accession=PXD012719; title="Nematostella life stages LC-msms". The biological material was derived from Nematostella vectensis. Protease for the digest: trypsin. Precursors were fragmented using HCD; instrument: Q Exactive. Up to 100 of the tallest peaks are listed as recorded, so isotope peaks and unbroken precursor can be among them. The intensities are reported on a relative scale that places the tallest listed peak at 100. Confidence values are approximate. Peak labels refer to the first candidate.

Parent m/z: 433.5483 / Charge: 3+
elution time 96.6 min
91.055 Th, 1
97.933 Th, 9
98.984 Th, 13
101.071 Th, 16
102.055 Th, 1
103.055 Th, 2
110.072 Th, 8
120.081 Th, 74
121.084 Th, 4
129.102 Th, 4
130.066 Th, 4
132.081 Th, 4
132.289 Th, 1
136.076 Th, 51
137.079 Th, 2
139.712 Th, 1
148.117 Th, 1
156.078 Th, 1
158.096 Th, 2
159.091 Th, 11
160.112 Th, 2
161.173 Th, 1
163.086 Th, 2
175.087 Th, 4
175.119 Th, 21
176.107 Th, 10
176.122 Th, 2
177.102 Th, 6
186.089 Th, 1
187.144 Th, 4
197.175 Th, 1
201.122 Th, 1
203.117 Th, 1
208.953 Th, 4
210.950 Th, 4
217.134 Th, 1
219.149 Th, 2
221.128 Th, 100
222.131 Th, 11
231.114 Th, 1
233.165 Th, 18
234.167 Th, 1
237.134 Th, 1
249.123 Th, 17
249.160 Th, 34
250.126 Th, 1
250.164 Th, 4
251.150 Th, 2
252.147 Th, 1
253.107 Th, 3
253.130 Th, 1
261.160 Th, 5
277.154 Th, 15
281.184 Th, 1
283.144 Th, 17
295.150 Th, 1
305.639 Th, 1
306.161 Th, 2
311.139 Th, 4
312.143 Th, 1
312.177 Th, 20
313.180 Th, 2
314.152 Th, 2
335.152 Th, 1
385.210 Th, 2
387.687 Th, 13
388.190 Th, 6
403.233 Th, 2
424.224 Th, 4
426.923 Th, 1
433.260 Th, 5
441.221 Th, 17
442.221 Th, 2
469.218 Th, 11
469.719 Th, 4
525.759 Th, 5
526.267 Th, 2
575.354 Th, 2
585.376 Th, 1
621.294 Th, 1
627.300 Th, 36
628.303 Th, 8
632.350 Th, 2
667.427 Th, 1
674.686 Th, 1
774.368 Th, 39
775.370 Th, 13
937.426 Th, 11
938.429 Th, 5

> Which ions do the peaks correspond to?
175.12 [y1+ +R], 312.18 [y2+ +H], 441.22 [y3+ +E], 627.30 [y4+ +W], 314.15 [y4++], 774.37 [y5+ +F], 387.69 [y5++], 937.43 [y6+ +Y], 469.22 [y6++], 525.76 [y7++ +L], 249.12 [b2+ +TF], 158.10 [y1-NH3+], 295.15 [y2-NH3+], 305.64 [y4-NH3++], 231.11 [b2-H2O+], 221.13 [a2+], 233.17 [int. FL-CO], 249.16 [int. LY-CO], 261.16 [int. FL], 277.15 [int. LY], 283.14 [int. YF-CO], 311.14 [int. YF], 424.22 [int. FLY], 102.06 [imm. E], 110.07 [imm. H], 120.08 [imm. F], 136.08 [imm. Y], 159.09 [imm. W], 121.08 [imm. F isotope], 137.08 [imm. Y isotope], 176.12 [y1+ isotope], 222.13 [a2+ isotope], 234.17 [int. FL-CO isotope], 250.13 [b2+ isotope], 250.16 [int. LY-CO isotope], 312.14 [int. YF isotope], 313.18 [y2+ isotope], 388.19 [y5++ isotope], 442.22 [y3+ isotope], 469.72 [y6++ isotope], 628.30 [y4+ isotope], 775.37 [y5+ isotope], 938.43 [y6+ isotope]

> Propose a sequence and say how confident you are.
TFLYFWEHR, 99%

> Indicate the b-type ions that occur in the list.
b2.

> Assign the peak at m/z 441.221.
m/z: 441.221 | Ion: y3+ | Description: the last 3 residues (EHR), charge 1+

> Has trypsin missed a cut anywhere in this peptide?
No.

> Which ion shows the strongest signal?
The m/z 221.128 peak is a2+, meaning the first 2 residues (TF), charge 1+, minus CO.